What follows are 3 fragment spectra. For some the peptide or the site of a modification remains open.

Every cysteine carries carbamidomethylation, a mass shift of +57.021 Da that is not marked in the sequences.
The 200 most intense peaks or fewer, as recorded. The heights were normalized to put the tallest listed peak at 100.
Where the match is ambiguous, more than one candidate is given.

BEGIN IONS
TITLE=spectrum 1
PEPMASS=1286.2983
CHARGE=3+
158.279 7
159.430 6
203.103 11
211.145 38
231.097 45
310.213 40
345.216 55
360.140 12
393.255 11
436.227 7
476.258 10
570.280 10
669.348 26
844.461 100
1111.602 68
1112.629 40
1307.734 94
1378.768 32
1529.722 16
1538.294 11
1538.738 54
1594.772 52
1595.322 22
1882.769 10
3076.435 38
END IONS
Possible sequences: {"TEEPLVLGDTDEQEEGLATGEQHAPVPGLPGLTMPTK": "90%"}
Identified fragments: 345.216 y3+, 476.258 y4+, 844.461 y8+, 1111.602 y11+, 1307.734 y13+, 1378.768 y14+, 1594.772 y31++, 231.097 b2+, 360.140 b3+, 570.280 b5+, 669.348 b6+, 1529.722 y30-NH3++, 203.103 a2+, 211.145 int PL, 310.213 int PLV

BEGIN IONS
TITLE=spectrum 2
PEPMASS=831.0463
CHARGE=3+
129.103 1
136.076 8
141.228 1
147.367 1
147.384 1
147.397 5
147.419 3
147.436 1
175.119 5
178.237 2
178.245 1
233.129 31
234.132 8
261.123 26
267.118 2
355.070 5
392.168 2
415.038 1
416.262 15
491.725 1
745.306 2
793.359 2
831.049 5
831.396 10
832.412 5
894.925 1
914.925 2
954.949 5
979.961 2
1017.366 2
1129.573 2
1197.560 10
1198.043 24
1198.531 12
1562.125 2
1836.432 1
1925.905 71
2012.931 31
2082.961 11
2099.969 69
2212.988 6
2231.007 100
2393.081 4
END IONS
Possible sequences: unidentified

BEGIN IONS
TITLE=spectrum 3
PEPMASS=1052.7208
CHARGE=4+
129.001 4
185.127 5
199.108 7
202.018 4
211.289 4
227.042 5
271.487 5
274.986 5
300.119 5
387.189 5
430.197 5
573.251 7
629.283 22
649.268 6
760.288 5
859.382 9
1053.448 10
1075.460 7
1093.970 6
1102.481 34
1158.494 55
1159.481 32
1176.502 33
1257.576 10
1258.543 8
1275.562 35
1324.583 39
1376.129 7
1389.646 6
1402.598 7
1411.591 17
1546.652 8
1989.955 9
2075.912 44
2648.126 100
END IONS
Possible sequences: {"TPTTDNQTSETVIATPSTSAEPTSDNKDDTPVEQEDEEK": "60%"}
Identified fragments: 649.268 y5+, 1102.481 y9+, 2075.912 y18+, 2648.126 y24+, 1324.583 y24++, 199.108 b2+, 859.382 b8+, 1075.460 b10+, 1176.502 b11+, 1275.562 b12+, 387.189 y3-H2O+, 760.288 y6-NH3+, 1093.970 y19-H2O++, 1158.494 b11-H2O+, 1159.481 b11-NH3+, 1257.576 b12-H2O+, 1258.543 b12-NH3+, 185.127 int IA, 573.251 int PSTSAE

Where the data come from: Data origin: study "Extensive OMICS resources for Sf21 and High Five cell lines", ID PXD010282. Species in the dataset: Spodoptera frugiperda and Trichoplusia ni. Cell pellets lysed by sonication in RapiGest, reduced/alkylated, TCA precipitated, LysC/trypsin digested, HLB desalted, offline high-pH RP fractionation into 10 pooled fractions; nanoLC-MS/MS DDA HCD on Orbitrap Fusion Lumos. Enzyme: trypsin. Fragment peaks have been charge-reduced to 1+ wherever their charge could be determined.